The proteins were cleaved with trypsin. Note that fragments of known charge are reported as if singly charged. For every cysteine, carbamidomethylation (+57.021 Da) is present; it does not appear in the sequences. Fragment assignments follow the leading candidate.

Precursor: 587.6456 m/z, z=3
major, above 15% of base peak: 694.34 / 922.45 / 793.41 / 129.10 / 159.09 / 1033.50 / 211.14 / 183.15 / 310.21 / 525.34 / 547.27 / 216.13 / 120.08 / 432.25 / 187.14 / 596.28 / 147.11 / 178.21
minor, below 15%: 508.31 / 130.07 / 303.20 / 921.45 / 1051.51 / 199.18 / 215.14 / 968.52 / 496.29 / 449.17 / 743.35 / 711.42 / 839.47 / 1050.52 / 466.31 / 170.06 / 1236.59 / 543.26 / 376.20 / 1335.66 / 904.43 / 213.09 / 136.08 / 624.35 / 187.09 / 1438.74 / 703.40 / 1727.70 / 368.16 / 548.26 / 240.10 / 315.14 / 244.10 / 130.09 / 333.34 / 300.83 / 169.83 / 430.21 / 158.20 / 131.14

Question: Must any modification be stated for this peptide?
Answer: No modification to report.

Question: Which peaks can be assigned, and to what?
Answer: 147.11 -> y1+ | 303.20 -> y3+ | 432.25 -> y4+ | 547.27 -> y5+ | 694.34 -> y6+ | 793.41 -> y7+ | 922.45 -> y8+ | 1050.52 -> y9+ | 1236.59 -> y10+ | 1335.66 -> y11+ | 216.13 -> b2+ | 525.34 -> b5+ | 711.42 -> b6+ | 839.47 -> b7+ | 968.52 -> b8+ | 129.10 -> y1-H2O+ | 130.09 -> y1-NH3+ | 904.43 -> y8-H2O+ | 1033.50 -> y9-NH3+ | 508.31 -> b5-NH3+ | 183.15 -> PI-CO internal | 211.14 -> PI internal | 310.21 -> PIV internal | 315.14 -> WQ internal | 449.17 -> FDEG internal | 496.29 -> PIVW internal | 543.26 -> VWQE internal | 624.35 -> PIVWQ internal | 120.08 -> imm(F) | 159.09 -> imm(W)

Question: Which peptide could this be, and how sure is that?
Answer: SKPIVWQEVFDEGVK - 99%

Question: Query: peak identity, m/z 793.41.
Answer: m/z 793.41 is identified as y7+, representing the last 7 residues (VFDEGVK), charge 1+.

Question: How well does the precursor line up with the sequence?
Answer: We calculate m/z 587.6454, so the error is +0.3 ppm.

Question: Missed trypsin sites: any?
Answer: No, none.